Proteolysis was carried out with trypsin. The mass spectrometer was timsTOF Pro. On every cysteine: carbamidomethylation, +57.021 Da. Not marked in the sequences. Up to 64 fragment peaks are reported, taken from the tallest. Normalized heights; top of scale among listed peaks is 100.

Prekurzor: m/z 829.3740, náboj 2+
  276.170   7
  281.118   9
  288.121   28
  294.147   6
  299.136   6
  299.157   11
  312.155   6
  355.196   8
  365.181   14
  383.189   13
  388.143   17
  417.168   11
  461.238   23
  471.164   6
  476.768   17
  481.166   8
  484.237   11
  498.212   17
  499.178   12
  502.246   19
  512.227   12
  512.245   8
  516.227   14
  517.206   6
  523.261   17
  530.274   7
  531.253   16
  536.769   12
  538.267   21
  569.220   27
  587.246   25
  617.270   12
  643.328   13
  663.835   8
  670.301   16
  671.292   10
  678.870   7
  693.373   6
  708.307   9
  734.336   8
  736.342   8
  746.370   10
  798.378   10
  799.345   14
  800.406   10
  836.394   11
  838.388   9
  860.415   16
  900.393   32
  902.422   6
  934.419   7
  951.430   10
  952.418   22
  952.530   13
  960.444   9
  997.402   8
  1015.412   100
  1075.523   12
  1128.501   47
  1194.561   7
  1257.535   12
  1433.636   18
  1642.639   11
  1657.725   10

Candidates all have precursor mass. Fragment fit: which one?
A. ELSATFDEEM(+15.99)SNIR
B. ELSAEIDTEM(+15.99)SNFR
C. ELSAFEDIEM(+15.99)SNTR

Answer: B

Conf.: near certain
Peaks accounted for: internal SAE 288.121; b3-H2O+ 312.155; b4-H2O+ 383.189; b5-H2O+ 512.227; y4+ 523.261; b6+ 643.328; y5+ 670.301; y12++ 708.307; y6+ 799.345; y7-CH4SO+ 836.394; y7+ 900.393; y8-H2O+ 997.402; y8+ 1015.412; y9+ 1128.501; y10+ 1257.535; precursor+ 1657.725